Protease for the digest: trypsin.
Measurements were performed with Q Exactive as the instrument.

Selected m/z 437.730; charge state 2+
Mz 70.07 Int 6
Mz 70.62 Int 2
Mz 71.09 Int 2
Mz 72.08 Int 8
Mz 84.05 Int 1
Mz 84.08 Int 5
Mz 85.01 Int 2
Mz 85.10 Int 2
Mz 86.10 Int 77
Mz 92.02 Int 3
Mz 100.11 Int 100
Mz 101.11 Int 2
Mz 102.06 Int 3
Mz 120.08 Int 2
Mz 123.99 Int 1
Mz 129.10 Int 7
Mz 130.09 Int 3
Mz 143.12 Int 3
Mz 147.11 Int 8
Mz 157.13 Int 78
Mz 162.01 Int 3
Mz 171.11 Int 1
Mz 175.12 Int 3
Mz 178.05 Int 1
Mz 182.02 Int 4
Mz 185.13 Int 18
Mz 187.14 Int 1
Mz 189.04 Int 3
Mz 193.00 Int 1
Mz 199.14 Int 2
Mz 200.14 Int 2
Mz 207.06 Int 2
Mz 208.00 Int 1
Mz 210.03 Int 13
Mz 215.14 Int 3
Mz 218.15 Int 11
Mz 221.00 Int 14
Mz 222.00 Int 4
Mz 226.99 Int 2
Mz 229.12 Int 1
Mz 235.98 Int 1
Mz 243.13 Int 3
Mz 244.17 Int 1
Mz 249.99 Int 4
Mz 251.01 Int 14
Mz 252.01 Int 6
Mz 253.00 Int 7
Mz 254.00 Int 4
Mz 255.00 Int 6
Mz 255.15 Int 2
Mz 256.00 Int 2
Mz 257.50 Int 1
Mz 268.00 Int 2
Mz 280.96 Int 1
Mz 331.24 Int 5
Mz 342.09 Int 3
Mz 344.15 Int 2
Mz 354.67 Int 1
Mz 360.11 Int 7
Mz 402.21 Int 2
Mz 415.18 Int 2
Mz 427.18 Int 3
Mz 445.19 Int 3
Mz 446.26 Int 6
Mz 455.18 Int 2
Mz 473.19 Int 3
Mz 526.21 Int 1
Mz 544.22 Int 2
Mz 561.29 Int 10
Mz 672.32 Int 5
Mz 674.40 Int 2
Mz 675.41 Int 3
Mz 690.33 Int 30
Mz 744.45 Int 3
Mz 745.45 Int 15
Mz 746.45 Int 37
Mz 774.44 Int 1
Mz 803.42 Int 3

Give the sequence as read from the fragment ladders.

The precursor ion (m/z 437.730, charge 2+) has a neutral mass of 873.445 Da.

y ions, from the C-terminus, starting at water plus a proton (19.018):
y1 147.11: +128.09 = K
y2 218.15: +71.04 = A
y3 331.24: +113.09 = L/I
y4 446.26: +115.02 = D
y5 561.29: +115.03 = D
y6 690.33: +129.04 = E
y7 803.42: +113.09 = L/I
From: last y ion; to: whole peptide (MH+); difference: 71.03 = A

b ions, from the N-terminus, starting at a proton (1.007):
b2 185.13: +184.12 = a gap, perhaps A + L/I
b(n) 544.22: +359.09 = an unassigned stretch
The last b ion falls 312.22 short of MH+ minus water, which corresponds to possibly R + R

The peptide in the match is ALEDDLAK, at 873.444 Da by calculation. The mass differences alone cannot distinguish L from I.

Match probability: 99%
Annotation: y1 = 147.11 | y2 = 218.15 | y3 = 331.24 | y4 = 446.26 | y5 = 561.29 | y6 = 690.33 | y7 = 803.42 | y7^2 = 402.21 | b2 = 185.13 | b5 = 544.22 | y1-H2O = 129.10 | y1-NH3 = 130.09 | y2-H2O = 200.14 | y6-H2O = 672.32 | b5-H2O = 526.21 | a2 = 157.13 | internal LE-CO = 215.14 | internal DL = 229.12 | internal LE = 243.13 | internal EDD-H2O = 342.09 | internal DDL = 344.15 | internal EDD = 360.11 | internal DDLA = 415.18 | internal LEDD = 473.19 | E-H2O immonium = 84.05 | K-NH3 immonium = 84.08 | L/I immonium = 86.10 | E immonium = 102.06